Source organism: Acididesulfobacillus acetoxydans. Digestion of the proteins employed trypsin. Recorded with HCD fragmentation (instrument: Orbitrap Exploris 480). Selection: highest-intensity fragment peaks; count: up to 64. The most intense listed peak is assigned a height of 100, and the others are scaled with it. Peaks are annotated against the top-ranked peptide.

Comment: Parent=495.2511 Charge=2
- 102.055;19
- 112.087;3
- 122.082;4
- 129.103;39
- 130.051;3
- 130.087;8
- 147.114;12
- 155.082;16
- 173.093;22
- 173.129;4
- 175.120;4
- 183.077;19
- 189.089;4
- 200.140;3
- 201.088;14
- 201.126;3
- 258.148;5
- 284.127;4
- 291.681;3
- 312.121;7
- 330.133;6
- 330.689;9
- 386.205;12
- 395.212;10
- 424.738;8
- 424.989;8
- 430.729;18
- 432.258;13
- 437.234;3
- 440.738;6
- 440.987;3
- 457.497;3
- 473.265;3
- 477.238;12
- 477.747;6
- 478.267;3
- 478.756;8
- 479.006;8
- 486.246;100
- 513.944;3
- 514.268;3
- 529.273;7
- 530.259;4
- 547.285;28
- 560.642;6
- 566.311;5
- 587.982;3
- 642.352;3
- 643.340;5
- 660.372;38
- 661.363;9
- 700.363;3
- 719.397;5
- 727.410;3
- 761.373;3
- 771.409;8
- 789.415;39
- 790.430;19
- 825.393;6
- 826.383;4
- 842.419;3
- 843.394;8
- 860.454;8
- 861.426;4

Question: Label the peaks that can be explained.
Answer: {"y(1) +K": 147.114, "y(3) +RE": 432.258, "y(4) +D": 547.285, "y(5) +L": 660.372, "y(5)^2": 330.689, "y(6) +E": 789.415, "y(6)^2": 395.212, "y(7) +A": 860.454, "y(7)^2": 430.729, "b(2) +EA": 201.088, "b(3) +E": 330.133, "b(7)": 843.394, "y(1)-H2O": 129.103, "y(1)-NH3": 130.087, "y(2)-H2O": 258.148, "y(4)-H2O": 529.273, "y(4)-NH3": 530.259, "y(5)-NH3": 643.340, "y(6)-H2O": 771.409, "y(6)-H2O^2": 386.205, "b(2)-H2O": 183.077, "b(3)-H2O": 312.121, "a(1)": 102.055, "a(2)": 173.093, "precursor-H2O^2": 486.246, "int ELDR": 514.268, "immonium R-NH3": 112.087}

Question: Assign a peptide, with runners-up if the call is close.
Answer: EAELDREK
Posterior probability: 99%